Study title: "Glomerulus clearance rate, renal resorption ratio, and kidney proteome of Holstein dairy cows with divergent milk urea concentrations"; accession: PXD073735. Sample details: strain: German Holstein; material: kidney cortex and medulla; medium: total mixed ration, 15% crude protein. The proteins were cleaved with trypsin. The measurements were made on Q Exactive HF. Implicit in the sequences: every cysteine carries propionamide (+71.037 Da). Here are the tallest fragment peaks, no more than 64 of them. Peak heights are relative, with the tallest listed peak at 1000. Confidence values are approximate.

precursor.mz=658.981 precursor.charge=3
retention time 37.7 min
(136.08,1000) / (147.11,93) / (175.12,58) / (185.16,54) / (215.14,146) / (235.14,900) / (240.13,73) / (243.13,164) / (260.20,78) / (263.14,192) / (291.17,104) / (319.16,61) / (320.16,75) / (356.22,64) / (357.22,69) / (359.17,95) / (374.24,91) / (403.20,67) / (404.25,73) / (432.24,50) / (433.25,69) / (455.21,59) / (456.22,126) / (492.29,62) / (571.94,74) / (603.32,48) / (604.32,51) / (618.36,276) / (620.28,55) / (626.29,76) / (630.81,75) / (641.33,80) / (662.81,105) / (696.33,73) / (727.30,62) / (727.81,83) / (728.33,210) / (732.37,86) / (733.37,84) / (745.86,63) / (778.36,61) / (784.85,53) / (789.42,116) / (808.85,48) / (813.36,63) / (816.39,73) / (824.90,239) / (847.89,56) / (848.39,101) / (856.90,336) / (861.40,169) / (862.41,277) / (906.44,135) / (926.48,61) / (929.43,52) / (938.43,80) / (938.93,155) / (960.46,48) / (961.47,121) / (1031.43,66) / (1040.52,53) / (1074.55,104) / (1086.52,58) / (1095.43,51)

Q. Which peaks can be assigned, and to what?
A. y1 (147.11), y2 (260.20), y3 (374.24), y5 (618.36), y7 (789.42), y8 (926.48), y9 (1040.52), y11(2+) (662.81), y12(2+) (728.33), y15(2+) (856.90), y16(2+) (938.43), b2 (263.14), b3 (320.16), b13(2+) (727.81), y3-NH3 (357.22), y11-CH4SO(2+) (630.81), y12-CH4SO(2+) (696.33), y15-CH4SO(2+) (824.90), y15-H2O(2+) (847.89), y15-NH3(2+) (848.39), y16-CH4SO(2+) (906.44), y16-H2O(2+) (929.43), b4-H2O (403.20), b9-H2O (1031.43), a2 (235.14), int(NPF) (359.17), imm. Y (136.08), y16(2+)+i (938.93)

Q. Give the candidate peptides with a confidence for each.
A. VYGTVMHM[+15.9949]NHGNPFNLK, fairly confident, 90%; else VYGTVM[+15.9949]HMNHGNPFNLK, doubtful, 5%
Probable co-eluting peptide: EILVEESNVQR/2 at m/z 658.35, with y1 (175.12), b2 (243.13), b3 (356.22), y5 (603.32), y7 (861.40), y8 (960.46)